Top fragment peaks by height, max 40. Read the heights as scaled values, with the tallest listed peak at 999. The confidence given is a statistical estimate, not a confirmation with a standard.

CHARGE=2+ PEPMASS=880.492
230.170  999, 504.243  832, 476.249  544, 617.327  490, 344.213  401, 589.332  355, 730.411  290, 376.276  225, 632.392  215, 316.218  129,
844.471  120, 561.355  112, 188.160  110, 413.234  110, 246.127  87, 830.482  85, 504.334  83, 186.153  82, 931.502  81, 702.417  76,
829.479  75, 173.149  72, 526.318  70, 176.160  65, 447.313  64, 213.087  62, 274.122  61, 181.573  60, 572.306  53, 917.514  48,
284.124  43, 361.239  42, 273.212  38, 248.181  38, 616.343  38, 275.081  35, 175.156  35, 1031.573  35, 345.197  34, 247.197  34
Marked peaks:
| m/z | ion |
|---|---|
| 376.276 | y1 |
| 447.313 | y2 |
| 504.334 | y3 |
| 561.355 | y4 |
| 632.392 | y5 |
| 844.471 | y7 |
| 931.502 | y8 |
| 344.213 | b1 |
| 504.243 | b2 |
| 617.327 | b3 |
| 730.411 | b4 |
| 829.479 | b5 |
| 316.218 | a1 |
| 476.249 | a2 |
| 589.332 | a3 |
| 702.417 | a4 |
| 213.087 | int. PD |
| 246.127 | int. C[Carbamidomethyl]I-28 |
| 274.122 | int. C[Carbamidomethyl]I |
| 284.124 | int. PDA |
| 230.170 | intact tag |
What it could be:
#1 [TMT6plex]-NC[Carbamidomethyl]IIVSPDAGGAK[TMT6plex] [99%]
Modified residues: a TMT 6/10/11-plex tag on the N-terminus, carbamidomethylation on C2 and a TMT 6/10/11-plex tag on K13
Matched intensity: 83%
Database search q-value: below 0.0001
Observed mass: 1758.969 Da

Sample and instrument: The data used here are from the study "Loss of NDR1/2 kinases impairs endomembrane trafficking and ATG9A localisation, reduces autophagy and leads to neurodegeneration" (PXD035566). The sample derives from Mus musculus. Sample conditions: strain: C57BL/6J background; material: hippocampus; time: postnatal day 20; extract: total proteome (phospho-enrichment flow-through), high-pH reversed-phase fraction; tmt mix: 5 control and 5 Ndr1/2 double knockout hippocampi; fraction: high-pH fraction 4. The peptides come from proteins digested with trypsin. Fragmentation: HCD; instrument: Orbitrap Eclipse.